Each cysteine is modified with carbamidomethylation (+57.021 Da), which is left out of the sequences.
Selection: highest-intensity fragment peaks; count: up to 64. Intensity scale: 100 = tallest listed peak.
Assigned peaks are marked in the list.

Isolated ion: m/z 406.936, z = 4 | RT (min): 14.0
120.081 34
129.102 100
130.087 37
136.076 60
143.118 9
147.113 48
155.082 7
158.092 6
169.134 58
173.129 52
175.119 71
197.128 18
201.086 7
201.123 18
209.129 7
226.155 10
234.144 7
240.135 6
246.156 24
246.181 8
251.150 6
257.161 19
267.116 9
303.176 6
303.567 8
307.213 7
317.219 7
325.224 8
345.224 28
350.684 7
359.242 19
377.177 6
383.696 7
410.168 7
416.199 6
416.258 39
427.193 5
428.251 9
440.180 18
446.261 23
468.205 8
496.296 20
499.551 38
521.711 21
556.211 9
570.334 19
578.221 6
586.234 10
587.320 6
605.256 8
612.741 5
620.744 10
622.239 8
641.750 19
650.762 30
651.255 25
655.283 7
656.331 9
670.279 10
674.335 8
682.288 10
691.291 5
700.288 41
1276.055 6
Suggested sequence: no reliable match

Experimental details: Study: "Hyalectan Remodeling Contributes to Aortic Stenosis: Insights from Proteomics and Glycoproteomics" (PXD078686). Derived from Homo sapiens. Sample conditions: material: aortic valve leaflet; extract: 4 M guanidine hydrochloride extract (core matrisome), deglycosylated. Digestion enzyme: trypsin. Fragment spectra were generated by HCD and measured on Q Exactive HF.